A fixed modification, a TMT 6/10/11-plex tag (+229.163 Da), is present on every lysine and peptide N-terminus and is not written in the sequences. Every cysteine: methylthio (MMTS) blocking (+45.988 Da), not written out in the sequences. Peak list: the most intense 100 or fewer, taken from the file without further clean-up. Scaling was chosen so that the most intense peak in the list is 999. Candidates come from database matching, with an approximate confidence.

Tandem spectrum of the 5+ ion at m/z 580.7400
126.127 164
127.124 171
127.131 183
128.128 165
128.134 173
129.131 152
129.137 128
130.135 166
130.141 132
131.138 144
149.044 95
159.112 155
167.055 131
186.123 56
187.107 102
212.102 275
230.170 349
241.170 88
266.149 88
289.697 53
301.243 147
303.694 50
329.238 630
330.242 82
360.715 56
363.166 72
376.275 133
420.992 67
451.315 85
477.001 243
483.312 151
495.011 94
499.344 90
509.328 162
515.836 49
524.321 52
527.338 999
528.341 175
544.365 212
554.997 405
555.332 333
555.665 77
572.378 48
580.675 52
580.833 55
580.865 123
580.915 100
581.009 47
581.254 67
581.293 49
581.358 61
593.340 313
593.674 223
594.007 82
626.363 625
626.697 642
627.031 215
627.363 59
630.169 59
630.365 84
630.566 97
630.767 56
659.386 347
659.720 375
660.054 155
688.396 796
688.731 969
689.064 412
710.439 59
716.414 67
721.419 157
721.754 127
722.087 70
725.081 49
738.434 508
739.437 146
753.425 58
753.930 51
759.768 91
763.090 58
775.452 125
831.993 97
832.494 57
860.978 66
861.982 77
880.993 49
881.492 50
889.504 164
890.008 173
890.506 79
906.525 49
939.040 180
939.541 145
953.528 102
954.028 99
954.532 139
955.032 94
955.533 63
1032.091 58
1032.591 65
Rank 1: VPTPNVSVVDLTCRLEKPAK
Confidence: confident, 99%
Elemental formula: C120[13C]12H226N29[15N]3O35S2; Monoisotopic mass: 2898.6643 Da; Mass error: -0.2 ppm; Share of listed intensity explained: 82%; Backbone bonds with an ion: 14 of 19; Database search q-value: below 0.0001; Neutral mass: 2898.664 Da; Order not shown by the fragments: P2-T3, P4-N5, T12-R14, P18-A19
Peak identities: 376.275 y1+, 544.365 y3+, 451.315 y4++, 515.836 y5++, 572.378 y6++, 775.452 y9++, 831.993 y10++, 554.997 y10+++, 889.504 y11++, 593.340 y11+++, 939.040 y12++, 626.363 y12+++, 659.386 y13+++, 1032.091 y14++, 688.396 y14+++, 721.419 y15+++, 329.238 b1+, 527.338 b3+, 738.434 b5+, 716.414 y8-NH3++, 880.993 y11-NH3++, 509.328 b3-H2O+, 906.525 b7-H2O+, 301.243 a1+, 499.344 a3+, 710.439 a5+, 159.112 int VS-CO, 187.107 int VS, 212.102 int PN, 230.170 cleaved tag, 126.127 reporter, 127.124 reporter, 127.131 reporter, 128.128 reporter, 128.134 reporter, 129.131 reporter, 129.137 reporter, 130.135 reporter, 130.141 reporter, 131.138 reporter, 330.242 b1+ isotope, 528.341 b3+ isotope, 555.332 y10+++ isotope, 555.665 y10+++ 2nd isotope, 593.674 y11+++ isotope, 594.007 y11+++ 2nd isotope, 626.697 y12+++ isotope, 627.031 y12+++ 2nd isotope, 627.363 y12+++ 3rd isotope, 659.720 y13+++ isotope, 660.054 y13+++ 2nd isotope, 688.731 y14+++ isotope, 689.064 y14+++ 2nd isotope, 721.754 y15+++ isotope, 722.087 y15+++ 2nd isotope, 739.437 b5+ isotope, 832.494 y10++ isotope, 881.492 y11-NH3++ isotope, 890.008 y11++ isotope, 890.506 y11++ 2nd isotope, 939.541 y12++ isotope, 1032.591 y14++ isotope

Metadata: The sample was sourced from Mus musculus. Sample conditions: strain: C57BL/6J; material: quadriceps muscle; extract: TiO2 phosphopeptide enrichment (acetyl-lysine flow-through); sex: female; mixed groups: young, aged, aged + Corylin, pooled reference. The proteins were cleaved with trypsin. Spectrometer: Orbitrap Fusion Lumos.